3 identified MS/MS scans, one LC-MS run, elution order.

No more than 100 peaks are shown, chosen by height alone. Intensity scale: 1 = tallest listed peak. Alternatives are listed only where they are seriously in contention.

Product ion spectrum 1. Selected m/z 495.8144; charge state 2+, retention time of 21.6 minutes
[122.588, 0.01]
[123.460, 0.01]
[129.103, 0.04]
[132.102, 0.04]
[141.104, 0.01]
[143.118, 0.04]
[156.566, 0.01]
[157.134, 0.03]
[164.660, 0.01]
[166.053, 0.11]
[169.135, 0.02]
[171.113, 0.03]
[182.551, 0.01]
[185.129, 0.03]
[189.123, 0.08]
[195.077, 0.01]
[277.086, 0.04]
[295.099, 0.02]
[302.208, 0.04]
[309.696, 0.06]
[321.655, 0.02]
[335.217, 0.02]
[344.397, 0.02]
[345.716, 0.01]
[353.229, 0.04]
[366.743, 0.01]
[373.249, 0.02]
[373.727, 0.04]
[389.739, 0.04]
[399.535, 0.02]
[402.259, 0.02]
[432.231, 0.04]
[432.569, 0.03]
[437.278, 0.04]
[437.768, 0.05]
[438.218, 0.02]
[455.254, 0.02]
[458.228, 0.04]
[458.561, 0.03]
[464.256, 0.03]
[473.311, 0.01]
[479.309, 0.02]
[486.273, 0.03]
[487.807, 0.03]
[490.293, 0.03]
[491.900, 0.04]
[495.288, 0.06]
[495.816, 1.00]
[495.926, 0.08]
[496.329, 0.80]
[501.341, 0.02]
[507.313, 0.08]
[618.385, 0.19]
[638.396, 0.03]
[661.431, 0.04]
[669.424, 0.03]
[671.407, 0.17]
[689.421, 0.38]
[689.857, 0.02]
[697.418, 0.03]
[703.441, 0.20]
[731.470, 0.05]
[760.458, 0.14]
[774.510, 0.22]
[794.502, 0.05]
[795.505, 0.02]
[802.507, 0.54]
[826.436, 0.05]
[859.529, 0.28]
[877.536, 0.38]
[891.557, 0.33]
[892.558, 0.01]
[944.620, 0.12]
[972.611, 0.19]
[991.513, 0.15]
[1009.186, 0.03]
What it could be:
1. VPRHKALGI 99%
Formula: C45H79N15O10 | Explained intensity: 56% | Source protein: tRNA (guanosine(18)-2'-O)-methyltransferase TARBP1 (TARBP1, Q13395) | Residues: 497-505
Assigned peaks:
132.102 → y1
189.123 → y2
302.208 → y3
373.249 → y4
501.341 → y5
638.396 → y6
794.502 → y7
891.557 → y8
353.229 → b3
490.293 → b4
618.385 → b5
309.696 → b5^2
689.421 → b6
802.507 → b7
859.529 → b8
171.113 → y2-H2O
437.768 → y8-NH3^2
335.217 → b3-H2O
671.407 → b6-H2O
169.135 → a2
661.431 → a6
774.510 → a7
495.816 → prec^2
157.134 → internal-AL-CO
185.129 → internal-AL
703.441 → internal-PRHKAL
795.505 → y7 13C
892.558 → y8 13C

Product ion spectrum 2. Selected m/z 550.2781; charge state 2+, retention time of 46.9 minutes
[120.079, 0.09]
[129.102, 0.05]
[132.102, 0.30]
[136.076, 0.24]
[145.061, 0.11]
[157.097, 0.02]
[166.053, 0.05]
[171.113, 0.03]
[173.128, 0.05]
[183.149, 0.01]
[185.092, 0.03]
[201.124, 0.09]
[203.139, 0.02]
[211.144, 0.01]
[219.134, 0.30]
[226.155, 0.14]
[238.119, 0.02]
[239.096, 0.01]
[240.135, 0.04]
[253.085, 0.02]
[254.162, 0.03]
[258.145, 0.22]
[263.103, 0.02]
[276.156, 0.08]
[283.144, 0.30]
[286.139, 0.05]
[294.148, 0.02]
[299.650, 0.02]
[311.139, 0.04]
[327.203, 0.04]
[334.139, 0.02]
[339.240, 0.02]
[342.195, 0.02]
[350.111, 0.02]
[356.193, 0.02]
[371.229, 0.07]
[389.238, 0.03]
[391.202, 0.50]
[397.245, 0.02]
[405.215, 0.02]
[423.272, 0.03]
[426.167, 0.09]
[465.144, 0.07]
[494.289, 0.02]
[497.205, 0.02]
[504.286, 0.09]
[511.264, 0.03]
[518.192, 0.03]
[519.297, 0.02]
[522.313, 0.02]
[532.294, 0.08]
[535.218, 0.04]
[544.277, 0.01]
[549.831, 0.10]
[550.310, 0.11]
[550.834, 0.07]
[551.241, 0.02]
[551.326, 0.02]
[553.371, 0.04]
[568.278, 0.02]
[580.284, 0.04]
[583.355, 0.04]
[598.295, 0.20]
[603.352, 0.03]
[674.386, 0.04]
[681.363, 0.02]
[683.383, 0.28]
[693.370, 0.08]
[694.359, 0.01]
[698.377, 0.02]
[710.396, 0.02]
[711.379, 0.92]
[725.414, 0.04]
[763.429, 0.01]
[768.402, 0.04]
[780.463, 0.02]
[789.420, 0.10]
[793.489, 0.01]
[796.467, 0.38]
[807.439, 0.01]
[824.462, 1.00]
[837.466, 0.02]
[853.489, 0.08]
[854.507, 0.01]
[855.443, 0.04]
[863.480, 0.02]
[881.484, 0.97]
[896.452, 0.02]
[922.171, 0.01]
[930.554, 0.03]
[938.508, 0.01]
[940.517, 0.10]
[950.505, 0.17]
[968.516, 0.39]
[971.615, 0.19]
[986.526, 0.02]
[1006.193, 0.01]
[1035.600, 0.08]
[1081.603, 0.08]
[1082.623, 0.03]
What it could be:
1. YFDAVIPKM[Oxidation] 99%
Formula: C52H78N10O14S | Explained intensity: 17% | Source protein: Mdm2-binding protein (MTBP, Q96DY7) | Residues: 513-521
Assigned peaks:
166.053 → y1
294.148 → y2
391.202 → y3
504.286 → y4
603.352 → y5
674.386 → y6
789.420 → y7
311.139 → b2
426.167 → b3
497.205 → b4
327.203 → y3-CH4SO
283.144 → a2
120.079 → Imm-F
136.076 → Imm-Y

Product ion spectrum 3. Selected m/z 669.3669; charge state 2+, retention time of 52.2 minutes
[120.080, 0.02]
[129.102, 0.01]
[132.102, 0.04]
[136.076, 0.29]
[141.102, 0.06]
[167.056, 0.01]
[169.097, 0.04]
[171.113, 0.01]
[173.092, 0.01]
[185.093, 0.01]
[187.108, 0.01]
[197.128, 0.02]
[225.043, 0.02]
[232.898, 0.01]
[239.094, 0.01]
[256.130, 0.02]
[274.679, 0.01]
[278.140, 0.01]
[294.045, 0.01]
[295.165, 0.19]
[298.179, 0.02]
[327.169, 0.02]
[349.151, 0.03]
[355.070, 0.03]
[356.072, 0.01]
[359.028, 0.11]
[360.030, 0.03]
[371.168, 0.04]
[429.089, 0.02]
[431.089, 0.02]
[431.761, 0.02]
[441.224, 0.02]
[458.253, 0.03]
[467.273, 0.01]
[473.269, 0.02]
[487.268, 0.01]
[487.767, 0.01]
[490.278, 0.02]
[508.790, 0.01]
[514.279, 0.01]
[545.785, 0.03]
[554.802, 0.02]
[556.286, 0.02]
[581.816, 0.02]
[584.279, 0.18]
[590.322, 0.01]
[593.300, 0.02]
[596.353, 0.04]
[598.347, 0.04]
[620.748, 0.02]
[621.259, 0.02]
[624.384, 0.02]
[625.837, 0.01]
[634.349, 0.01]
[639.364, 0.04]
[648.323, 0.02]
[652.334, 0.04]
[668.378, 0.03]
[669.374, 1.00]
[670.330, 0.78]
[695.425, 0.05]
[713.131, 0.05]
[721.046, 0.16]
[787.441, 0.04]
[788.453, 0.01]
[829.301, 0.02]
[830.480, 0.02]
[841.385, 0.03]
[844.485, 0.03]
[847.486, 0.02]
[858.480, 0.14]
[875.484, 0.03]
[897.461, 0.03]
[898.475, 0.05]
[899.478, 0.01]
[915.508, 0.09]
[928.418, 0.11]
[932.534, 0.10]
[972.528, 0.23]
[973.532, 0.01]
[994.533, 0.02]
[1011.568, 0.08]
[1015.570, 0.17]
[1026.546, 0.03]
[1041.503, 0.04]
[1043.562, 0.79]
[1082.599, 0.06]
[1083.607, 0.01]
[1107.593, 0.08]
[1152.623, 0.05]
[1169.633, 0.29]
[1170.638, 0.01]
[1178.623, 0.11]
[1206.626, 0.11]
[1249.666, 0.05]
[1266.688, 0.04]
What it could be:
1. APSALRVYGQYL 99%
Formula: C62H96N16O17 | Explained intensity: 41% | Source protein: Serine/threonine-protein phosphatase 2A regulatory subunit B'' subunit gamma (PPP2R3C, Q969Q6) | Residues: 272-283
Assigned peaks:
132.102 → y1
295.165 → y2
898.475 → y7
1011.568 → y8
1082.599 → y9
1169.633 → y10
1266.688 → y11
169.097 → b2
256.130 → b3
327.169 → b4
596.353 → b6
695.425 → b7
858.480 → b8
915.508 → b9
458.253 → b9^2
1043.562 → b10
1206.626 → b11
441.224 → y7-NH3^2
994.533 → y8-NH3
1249.666 → y11-NH3
1026.546 → b10-NH3
141.102 → a2
1015.570 → a10
185.093 → internal-PS
349.151 → internal-YGQ
624.384 → internal-PSALRV
136.076 → Imm-Y
899.478 → y7 13C
1083.607 → y9 13C
1170.638 → y10 13C

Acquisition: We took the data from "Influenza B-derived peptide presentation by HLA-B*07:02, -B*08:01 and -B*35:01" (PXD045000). Species sampled: Homo sapiens. Recorded for this sample: strain: C1R.B*07:02; material: B-lymphoblastoid cells; genotype: transfected with HLA-B*07:02; treatment: uninfected; extract: HLA class I peptides immunopurified with W6/32 antibody; fraction: pool 4. The peptides under study were measured in the absence of a protease digestion step. Source instrument: Q Exactive.